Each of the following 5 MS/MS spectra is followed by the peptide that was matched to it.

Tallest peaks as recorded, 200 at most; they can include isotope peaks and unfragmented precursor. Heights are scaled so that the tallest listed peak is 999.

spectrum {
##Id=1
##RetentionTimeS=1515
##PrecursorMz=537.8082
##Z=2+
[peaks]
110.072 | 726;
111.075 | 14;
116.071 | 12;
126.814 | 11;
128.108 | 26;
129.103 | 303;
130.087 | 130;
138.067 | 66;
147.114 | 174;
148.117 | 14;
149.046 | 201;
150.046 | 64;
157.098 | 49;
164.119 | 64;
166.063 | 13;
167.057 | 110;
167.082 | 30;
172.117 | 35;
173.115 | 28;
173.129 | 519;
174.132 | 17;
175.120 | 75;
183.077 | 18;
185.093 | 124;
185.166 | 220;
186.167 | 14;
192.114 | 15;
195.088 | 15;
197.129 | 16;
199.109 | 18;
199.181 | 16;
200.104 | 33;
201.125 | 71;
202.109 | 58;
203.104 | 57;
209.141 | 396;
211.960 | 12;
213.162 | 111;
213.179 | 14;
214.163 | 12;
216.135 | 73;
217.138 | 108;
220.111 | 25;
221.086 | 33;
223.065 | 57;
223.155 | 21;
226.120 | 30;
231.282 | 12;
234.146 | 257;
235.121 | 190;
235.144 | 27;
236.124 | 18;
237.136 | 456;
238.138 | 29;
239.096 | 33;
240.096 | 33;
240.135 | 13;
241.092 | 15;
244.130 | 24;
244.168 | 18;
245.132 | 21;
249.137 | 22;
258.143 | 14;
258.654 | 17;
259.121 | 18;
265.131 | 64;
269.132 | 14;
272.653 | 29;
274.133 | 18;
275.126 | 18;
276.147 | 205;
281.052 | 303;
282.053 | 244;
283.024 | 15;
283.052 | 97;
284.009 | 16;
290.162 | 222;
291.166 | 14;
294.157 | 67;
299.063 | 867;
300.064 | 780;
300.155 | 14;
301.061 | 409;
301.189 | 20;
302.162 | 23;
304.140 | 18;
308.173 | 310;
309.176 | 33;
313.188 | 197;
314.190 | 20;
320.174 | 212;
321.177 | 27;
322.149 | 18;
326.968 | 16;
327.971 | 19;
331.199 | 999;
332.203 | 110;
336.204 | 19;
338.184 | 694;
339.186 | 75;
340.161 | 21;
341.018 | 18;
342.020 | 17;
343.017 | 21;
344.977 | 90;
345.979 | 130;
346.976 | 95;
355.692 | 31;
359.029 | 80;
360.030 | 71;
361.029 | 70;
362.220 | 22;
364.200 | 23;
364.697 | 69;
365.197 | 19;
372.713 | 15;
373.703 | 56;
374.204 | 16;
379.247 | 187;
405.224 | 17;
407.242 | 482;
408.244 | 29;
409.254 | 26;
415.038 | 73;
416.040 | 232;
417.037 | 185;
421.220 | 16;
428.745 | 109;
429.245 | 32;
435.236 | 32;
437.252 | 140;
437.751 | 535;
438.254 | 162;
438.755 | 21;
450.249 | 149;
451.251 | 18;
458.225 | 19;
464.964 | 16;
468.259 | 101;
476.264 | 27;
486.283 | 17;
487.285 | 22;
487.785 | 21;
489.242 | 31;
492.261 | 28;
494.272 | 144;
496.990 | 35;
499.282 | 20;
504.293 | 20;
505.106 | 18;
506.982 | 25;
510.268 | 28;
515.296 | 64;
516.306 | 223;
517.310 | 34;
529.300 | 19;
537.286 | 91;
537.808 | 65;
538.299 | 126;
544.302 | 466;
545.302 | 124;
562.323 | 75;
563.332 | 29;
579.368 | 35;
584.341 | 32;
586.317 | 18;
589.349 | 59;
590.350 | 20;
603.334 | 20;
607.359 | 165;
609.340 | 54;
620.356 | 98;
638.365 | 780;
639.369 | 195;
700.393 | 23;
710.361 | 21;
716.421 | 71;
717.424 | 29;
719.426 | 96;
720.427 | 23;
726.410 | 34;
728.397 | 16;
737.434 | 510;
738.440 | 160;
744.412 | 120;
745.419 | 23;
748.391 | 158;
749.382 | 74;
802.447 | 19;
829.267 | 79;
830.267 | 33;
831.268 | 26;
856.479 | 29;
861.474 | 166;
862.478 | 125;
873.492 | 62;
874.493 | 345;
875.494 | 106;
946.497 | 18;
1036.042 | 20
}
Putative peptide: TVHVGIHPSK
Chance of being right: 99%
PTMs: none | Formula: C48H79N15O13 | Error: +3.4 ppm | Intensity explained: 55% | Bonds covered: 9 of 9 | Neutral mass: 1073.602 Da | Residues whose order the peaks leave open: none
Peak labels: 110.072: imm H, 111.075: imm H+i, 129.103: y1-H2O, 130.087: y1-NH3, 147.114: y1, 148.117: y1+i, 157.098: VG internal, 167.082: PS-H2O internal, 173.129: a2, 174.132: a2+i, 185.093: PS internal, 201.125: b2, 209.141: VH-CO internal, 216.135: y2-H2O, 234.146: y2, 235.121: HP internal, 236.124: HP internal+i, 237.136: VH internal, 238.138: VH internal+i, 294.157: HVG internal, 308.173: GIH internal, 309.176: GIH internal+i, 313.188: y3-H2O, 314.190: y3-H2O+i, 320.174: b3-H2O, 321.177: b3-H2O+i, 331.199: y3, 332.203: y3+i, 336.204: VHV internal, 338.184: b3, 339.186: b3+i, 372.713: b7^2, 405.224: GIHP internal, 407.242: HVGI internal, 408.244: HVGI internal+i, 428.745: y8-H2O^2, 429.245: y8-H2O^2+i, 435.236: IHPS internal, 437.252: b4, 437.751: y8^2, 438.254: y8^2+i, 438.755: y8^2+2i, 450.249: y4-H2O, 451.251: y4-H2O+i, 468.259: y4, 476.264: b5-H2O, 487.285: y9^2, 487.785: y9^2+i, 494.272: b5, 529.300: precursor-NH3^2, 537.808: precursor^2, 579.368: a6, 589.349: b6-H2O, 590.350: b6-H2O+i, 607.359: b6, 620.356: y6-H2O, 638.365: y6, 639.369: y6+i, 716.421: a7, 717.424: a7+i, 719.426: y7-H2O, 720.427: y7-H2O+i, 726.410: b7-H2O, 737.434: y7, 738.440: y7+i, 744.412: b7, 745.419: b7+i, 856.479: y8-H2O, 874.493: y8, 875.494: y8+i

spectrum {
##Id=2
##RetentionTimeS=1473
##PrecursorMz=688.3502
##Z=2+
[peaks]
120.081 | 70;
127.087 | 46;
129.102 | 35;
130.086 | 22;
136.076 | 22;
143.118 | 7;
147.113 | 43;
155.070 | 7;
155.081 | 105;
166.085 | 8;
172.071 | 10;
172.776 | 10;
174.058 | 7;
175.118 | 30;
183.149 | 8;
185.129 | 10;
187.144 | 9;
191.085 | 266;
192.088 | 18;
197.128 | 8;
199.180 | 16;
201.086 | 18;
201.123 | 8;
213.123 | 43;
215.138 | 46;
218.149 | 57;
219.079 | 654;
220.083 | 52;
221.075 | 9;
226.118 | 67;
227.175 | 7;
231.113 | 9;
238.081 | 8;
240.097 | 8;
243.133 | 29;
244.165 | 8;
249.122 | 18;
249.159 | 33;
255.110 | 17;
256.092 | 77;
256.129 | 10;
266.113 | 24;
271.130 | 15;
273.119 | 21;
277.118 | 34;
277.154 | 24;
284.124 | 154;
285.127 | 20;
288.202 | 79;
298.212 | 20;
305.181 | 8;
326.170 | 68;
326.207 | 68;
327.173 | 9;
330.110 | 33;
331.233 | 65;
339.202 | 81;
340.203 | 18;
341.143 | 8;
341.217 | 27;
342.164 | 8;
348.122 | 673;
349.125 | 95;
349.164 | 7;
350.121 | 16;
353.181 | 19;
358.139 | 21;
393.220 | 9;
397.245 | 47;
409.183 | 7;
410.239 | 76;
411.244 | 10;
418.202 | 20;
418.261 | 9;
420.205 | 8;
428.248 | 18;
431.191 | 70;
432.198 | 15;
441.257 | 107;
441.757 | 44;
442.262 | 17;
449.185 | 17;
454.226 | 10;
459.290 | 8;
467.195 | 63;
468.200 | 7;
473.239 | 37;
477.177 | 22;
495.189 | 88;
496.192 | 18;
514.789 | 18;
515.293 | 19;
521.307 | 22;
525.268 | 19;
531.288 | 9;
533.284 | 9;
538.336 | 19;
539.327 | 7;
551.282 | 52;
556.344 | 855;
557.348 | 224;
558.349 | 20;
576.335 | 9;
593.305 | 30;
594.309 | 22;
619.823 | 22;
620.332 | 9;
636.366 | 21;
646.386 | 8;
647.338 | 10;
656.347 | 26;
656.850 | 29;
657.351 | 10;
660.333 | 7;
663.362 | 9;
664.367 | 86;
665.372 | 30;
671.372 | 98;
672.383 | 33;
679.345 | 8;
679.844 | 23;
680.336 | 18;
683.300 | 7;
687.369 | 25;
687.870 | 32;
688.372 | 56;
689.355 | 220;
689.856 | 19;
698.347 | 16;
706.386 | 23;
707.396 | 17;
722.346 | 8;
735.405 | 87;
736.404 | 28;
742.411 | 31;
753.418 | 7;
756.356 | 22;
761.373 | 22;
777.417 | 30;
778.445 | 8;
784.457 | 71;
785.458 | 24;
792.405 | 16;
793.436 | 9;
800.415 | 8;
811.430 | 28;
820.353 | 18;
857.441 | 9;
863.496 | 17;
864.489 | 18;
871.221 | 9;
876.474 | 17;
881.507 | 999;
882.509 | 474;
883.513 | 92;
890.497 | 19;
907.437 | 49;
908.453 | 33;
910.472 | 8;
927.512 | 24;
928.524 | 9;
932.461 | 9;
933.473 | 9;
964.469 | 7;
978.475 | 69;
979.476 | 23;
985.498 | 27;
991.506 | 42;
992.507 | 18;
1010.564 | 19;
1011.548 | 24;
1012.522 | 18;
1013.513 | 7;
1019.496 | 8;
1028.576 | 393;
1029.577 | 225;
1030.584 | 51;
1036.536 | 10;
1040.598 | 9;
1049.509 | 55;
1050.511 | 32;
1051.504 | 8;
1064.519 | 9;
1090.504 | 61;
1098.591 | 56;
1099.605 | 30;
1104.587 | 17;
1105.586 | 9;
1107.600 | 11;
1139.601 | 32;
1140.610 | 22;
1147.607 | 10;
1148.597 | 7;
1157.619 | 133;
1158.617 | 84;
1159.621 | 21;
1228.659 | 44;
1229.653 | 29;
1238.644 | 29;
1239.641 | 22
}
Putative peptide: M(+15.99)AEFPLDPQLAK
Chance of being right: 99%
PTMs: oxidation on M1 | Formula: C62H98N14O19S | Error: +0.4 ppm | Intensity explained: 73% | Bonds covered: 11 of 11 | Neutral mass: 1374.686 Da | Residues whose order the peaks leave open: none
Peak labels: 120.081: imm F, 129.102: y1-H2O, 130.086: y1-NH3, 147.113: y1, 155.081: b2-CH4SO, 185.129: LA internal, 191.085: a2, 192.088: a2+i, 201.086: AE internal, 201.123: y2-NH3, 218.149: y2, 219.079: b2, 220.083: b2+i, 226.118: PQ internal, 249.122: EF-CO internal, 277.118: EF internal, 284.124: b3-CH4SO, 285.127: b3-CH4SO+i, 326.170: PLD internal, 327.173: PLD internal+i, 330.110: b3-H2O, 331.233: y3, 339.202: PQL internal, 340.203: PQL internal+i, 341.143: DPQ internal, 348.122: b3, 349.125: b3+i, 410.239: PQLA internal, 411.244: PQLA internal+i, 431.191: b4-CH4SO, 432.198: b4-CH4SO+i, 441.257: y8^2, 441.757: y8^2+i, 442.262: y8^2+2i, 454.226: LDPQ internal, 459.290: y4, 467.195: a4, 468.200: a4+i, 473.239: FPLD internal, 477.177: b4-H2O, 495.189: b4, 496.192: b4+i, 514.789: y9^2, 515.293: y9^2+i, 551.282: PLDPQ internal, 556.344: y5, 557.348: y5+i, 558.349: y5+2i, 656.347: precursor-CH4SO^2, 656.850: precursor-CH4SO^2+i, 657.351: precursor-CH4SO^2+2i, 664.367: PLDPQL internal, 665.372: PLDPQL internal+i, 671.372: y6, 679.345: precursor-H2O^2, 756.356: b7-CH4SO, 784.457: y7, 785.458: y7+i, 820.353: b7, 863.496: y8-H2O, 864.489: y8-NH3, 881.507: y8, 882.509: y8+i, 883.513: y8+2i, 1010.564: y9-H2O, 1011.548: y9-NH3, 1028.576: y9, 1029.577: y9+i, 1030.584: y9+2i, 1139.601: y10-H2O, 1140.610: y10-H2O+i, 1157.619: y10, 1158.617: y10+i, 1159.621: y10+2i, 1228.659: y11, 1229.653: y11+i

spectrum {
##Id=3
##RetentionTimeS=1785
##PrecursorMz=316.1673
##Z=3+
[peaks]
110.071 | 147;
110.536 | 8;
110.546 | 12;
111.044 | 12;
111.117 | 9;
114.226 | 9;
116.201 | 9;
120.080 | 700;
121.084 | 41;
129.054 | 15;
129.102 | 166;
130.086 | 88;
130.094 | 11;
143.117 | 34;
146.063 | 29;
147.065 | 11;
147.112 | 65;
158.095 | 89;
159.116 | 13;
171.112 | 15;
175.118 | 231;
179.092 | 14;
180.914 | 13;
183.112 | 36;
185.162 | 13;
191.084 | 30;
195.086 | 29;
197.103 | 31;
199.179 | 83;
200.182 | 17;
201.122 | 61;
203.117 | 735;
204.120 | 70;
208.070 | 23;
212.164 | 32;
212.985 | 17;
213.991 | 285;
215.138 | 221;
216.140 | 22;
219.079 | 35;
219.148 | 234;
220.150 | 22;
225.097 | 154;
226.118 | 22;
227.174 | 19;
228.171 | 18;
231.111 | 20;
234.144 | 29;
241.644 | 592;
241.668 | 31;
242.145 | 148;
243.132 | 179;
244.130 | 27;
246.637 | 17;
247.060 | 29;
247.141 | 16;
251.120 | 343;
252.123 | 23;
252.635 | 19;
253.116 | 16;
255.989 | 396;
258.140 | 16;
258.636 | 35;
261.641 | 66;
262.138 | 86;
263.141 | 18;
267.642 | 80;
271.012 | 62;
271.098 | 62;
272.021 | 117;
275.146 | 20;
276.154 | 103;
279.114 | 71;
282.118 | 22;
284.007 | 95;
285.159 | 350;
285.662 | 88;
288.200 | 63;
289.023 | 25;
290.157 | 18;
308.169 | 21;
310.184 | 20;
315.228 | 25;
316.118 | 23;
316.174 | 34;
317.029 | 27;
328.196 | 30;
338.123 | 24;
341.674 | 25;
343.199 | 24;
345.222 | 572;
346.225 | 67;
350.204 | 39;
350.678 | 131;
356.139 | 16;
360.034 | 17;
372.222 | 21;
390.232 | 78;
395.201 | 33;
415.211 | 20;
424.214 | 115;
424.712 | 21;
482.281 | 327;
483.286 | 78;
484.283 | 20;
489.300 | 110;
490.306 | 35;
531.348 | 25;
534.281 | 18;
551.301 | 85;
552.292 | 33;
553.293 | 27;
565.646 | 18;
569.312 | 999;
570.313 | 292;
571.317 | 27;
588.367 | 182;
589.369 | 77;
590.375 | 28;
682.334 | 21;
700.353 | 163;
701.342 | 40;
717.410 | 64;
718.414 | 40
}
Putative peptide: VFMSHGIR
Chance of being right: 99%
PTMs: none | Formula: C42H67N13O10S | Error: -5.7 ppm | Intensity explained: 58% | Bonds covered: 7 of 7 | Neutral mass: 945.480 Da | Residues whose order the peaks leave open: none
Peak labels: 110.071: imm H, 120.080: imm F, 121.084: imm F+i, 143.117: GI-CO internal, 171.112: GI internal, 175.118: y1, 191.084: MS-CO internal, 195.086: HG internal, 197.103: SH-CO internal, 219.079: MS internal, 219.148: a2, 220.150: a2+i, 225.097: SH internal, 241.644: y4^2, 242.145: y4^2+i, 251.120: FM-CO internal, 252.123: FM-CO internal+i, 276.154: y5-H2O^2, 279.114: FM internal, 282.118: SHG internal, 285.159: y5^2, 285.662: y5^2+i, 288.200: y2, 308.169: HGI internal, 328.196: y3-NH3, 341.674: y6-H2O^2, 345.222: y3, 346.225: y3+i, 350.678: y6^2, 356.139: MSH internal, 395.201: SHGI internal, 415.211: y7-H2O^2, 424.214: y7^2, 424.712: y7^2+i, 482.281: y4, 483.286: y4+i, 551.301: y5-H2O, 569.312: y5, 570.313: y5+i, 571.317: y5+2i, 682.334: y6-H2O, 700.353: y6

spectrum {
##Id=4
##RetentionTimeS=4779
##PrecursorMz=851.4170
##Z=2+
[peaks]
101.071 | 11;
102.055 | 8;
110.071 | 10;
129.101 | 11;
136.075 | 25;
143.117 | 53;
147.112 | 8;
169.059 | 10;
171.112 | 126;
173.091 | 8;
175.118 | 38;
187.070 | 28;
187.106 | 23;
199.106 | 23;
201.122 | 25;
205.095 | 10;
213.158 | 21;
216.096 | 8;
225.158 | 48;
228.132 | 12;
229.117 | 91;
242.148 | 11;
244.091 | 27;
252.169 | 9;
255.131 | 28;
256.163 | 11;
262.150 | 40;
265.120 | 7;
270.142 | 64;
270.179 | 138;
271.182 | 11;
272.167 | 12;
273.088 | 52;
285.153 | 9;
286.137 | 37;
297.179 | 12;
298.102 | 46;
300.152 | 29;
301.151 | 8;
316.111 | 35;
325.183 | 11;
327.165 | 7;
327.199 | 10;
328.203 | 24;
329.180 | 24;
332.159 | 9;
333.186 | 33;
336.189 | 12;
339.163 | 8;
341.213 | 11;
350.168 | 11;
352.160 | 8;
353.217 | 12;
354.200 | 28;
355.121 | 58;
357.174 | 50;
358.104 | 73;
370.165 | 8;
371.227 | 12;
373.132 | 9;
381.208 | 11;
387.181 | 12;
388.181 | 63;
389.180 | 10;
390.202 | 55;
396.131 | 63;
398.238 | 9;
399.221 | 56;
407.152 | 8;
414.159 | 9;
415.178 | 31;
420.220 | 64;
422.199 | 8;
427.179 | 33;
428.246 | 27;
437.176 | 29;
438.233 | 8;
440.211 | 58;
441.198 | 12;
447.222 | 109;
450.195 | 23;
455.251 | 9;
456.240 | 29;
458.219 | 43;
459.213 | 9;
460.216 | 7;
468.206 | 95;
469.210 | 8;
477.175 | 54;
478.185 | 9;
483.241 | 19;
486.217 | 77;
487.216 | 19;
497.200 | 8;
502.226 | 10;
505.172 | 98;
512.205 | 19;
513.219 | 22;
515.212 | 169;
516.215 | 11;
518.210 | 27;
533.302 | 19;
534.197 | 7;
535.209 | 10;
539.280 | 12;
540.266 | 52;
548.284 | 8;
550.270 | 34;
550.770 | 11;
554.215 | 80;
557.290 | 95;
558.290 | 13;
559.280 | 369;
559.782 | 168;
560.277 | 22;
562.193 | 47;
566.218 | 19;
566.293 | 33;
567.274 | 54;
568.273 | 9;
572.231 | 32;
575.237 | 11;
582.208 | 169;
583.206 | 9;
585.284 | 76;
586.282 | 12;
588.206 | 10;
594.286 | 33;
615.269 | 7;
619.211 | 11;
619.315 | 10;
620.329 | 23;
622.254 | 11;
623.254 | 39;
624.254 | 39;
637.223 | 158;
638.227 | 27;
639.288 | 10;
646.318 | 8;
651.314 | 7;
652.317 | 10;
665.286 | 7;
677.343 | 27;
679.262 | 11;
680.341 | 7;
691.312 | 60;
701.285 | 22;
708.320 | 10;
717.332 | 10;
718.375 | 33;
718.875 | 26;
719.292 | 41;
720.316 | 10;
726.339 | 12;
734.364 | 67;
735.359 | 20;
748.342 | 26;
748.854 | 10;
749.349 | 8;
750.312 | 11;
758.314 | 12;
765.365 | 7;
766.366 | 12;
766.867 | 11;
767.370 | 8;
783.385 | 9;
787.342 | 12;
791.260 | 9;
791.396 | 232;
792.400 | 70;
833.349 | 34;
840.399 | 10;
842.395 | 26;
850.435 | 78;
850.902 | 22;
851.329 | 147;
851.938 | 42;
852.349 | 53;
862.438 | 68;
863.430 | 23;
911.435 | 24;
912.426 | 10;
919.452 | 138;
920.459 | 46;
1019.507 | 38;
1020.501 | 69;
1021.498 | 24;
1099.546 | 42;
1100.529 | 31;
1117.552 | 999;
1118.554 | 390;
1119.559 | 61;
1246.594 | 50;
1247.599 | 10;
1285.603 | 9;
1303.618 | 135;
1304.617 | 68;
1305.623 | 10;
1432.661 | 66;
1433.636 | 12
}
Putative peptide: GLVEGEPTGAGGGSLSASR
Chance of being right: 99%
PTMs: none | Formula: C69H116N22O28 | Error: -7.9 ppm | Intensity explained: 54% | Bonds covered: 15 of 18 | Neutral mass: 1700.819 Da | Residues whose order the peaks leave open: G1-L2
Peak labels: 102.055: imm E, 143.117: a2, 169.059: EG-H2O internal, 171.112: b2, 175.118: y1, 187.070: EG internal, 199.106: PT internal, 201.122: SL internal, 213.158: LV internal, 229.117: VE internal, 252.169: b3-H2O, 262.150: y2, 270.179: b3, 271.182: b3+i, 286.137: VEG internal, 298.102: EGE-H2O internal, 316.111: EGE internal, 327.165: PTGA internal, 333.186: y3, 371.227: a4, 381.208: b4-H2O, 399.221: b4, 415.178: VEGE internal, 420.220: y4, 428.246: a5, 438.233: b5-H2O, 456.240: b5, 533.302: y5, 550.270: y13-H2O^2, 550.770: y13-H2O^2+i, 557.290: a6, 558.290: a6+i, 559.280: y13^2, 559.782: y13^2+i, 567.274: b6-H2O, 568.273: b6-H2O+i, 585.284: b6, 586.282: b6+i, 620.329: y6, 652.317: y15^2, 708.320: y16-NH3^2, 766.366: y17^2, 766.867: y17^2+i, 767.370: y17^2+2i, 783.385: b8, 791.396: y9, 792.400: y9+i, 840.399: b9, 862.438: y10, 911.435: b10, 919.452: y11, 920.459: y11+i, 1020.501: y12, 1021.498: y12+i, 1099.546: y13-H2O, 1100.529: y13-NH3, 1117.552: y13, 1118.554: y13+i, 1119.559: y13+2i, 1246.594: y14, 1247.599: y14+i, 1285.603: y15-H2O, 1303.618: y15, 1304.617: y15+i, 1305.623: y15+2i, 1432.661: y16

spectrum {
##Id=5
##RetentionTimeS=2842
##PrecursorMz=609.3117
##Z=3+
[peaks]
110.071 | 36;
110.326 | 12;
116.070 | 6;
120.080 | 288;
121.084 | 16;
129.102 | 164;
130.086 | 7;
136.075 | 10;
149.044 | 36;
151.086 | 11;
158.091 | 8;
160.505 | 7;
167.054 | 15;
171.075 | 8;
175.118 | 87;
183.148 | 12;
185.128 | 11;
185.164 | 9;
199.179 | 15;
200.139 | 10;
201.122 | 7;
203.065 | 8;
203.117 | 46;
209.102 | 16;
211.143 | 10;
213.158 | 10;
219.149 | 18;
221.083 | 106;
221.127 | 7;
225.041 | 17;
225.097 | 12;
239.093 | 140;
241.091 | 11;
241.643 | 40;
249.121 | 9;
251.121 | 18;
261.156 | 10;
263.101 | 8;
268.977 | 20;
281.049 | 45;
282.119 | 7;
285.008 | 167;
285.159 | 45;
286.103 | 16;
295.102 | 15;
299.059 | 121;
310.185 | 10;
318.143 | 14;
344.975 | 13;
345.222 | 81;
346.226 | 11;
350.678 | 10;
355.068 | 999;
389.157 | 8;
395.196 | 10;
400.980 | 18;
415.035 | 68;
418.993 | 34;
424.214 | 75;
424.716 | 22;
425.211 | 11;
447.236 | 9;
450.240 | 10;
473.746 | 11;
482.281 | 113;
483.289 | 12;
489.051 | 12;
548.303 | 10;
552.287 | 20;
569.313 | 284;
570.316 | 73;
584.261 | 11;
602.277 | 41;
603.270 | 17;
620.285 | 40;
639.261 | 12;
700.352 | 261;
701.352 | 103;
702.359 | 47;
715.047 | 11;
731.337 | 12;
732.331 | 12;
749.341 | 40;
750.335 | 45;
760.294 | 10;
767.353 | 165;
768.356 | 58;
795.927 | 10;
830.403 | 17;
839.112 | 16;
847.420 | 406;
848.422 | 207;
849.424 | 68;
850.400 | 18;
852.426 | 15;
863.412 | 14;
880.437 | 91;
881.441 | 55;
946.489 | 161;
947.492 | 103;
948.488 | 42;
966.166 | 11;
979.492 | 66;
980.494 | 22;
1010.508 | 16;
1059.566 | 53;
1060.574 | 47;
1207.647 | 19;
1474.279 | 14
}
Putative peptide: KTSDSTFLVFMSHGIR
Chance of being right: 99%
PTMs: none | Formula: C81H128N22O24S | Error: -3.3 ppm | Intensity explained: 56% | Bonds covered: 9 of 15 | Neutral mass: 1824.913 Da | Residues whose order the peaks leave open: K1-T6, G14-I15
Peak labels: 110.071: imm H, 120.080: imm F, 121.084: imm F+i, 158.091: y1-NH3, 175.118: y1, 185.164: LV-CO internal, 203.065: SD internal, 213.158: LV internal, 221.127: TF-CO internal, 225.097: SH internal, 241.643: y4^2, 249.121: TF internal, 251.121: b5-H2O^2, 261.156: FL internal, 282.119: SHG internal, 285.159: y5^2, 345.222: y3, 346.226: y3+i, 350.678: y6^2, 424.214: y7^2, 424.716: y7^2+i, 473.746: y8^2, 482.281: y4, 552.287: y5-NH3, 569.313: y5, 570.316: y5+i, 602.277: b6-H2O, 620.285: b6, 700.352: y6, 701.352: y6+i, 702.359: y6+2i, 749.341: b7-H2O, 750.335: b7-NH3, 767.353: b7, 768.356: b7+i, 847.420: y7, 848.422: y7+i, 849.424: y7+2i, 863.412: b8-NH3, 880.437: b8, 881.441: b8+i, 946.489: y8, 947.492: y8+i, 948.488: y8+2i, 1059.566: y9, 1060.574: y9+i

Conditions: Sample: Homo sapiens. Fragmentation = HCD.